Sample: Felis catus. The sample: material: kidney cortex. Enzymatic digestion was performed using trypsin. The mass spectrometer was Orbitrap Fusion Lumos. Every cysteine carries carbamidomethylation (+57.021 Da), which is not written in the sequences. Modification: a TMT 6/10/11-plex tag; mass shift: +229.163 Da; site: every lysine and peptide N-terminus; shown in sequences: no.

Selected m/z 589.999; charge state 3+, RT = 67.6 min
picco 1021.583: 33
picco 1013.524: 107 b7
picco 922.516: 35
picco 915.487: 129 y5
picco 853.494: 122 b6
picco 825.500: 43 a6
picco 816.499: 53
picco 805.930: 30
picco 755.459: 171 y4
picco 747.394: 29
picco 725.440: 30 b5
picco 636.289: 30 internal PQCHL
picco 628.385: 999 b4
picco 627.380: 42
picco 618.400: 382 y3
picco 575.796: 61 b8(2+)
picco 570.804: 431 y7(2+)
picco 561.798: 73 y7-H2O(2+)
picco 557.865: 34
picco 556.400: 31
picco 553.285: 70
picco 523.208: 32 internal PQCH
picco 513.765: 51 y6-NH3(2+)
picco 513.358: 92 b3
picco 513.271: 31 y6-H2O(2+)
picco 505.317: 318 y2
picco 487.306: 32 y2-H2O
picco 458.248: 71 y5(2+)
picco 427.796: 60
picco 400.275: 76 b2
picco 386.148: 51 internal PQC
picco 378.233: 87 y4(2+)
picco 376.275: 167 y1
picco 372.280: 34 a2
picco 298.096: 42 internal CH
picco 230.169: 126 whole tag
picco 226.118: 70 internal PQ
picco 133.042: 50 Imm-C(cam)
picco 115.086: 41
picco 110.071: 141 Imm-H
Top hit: GLLDPQCHLEK, 99%
Calculated mass: 1766.9755 Da; Explained intensity: 90%; Bond coverage: 9 of 10; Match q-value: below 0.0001; Source protein: Ribonuclease inhibitor (RNH1, A0ABI7W5Q9); Residues: 174-184; Organism: Felis catus; Stretches of unproven order: G1-L2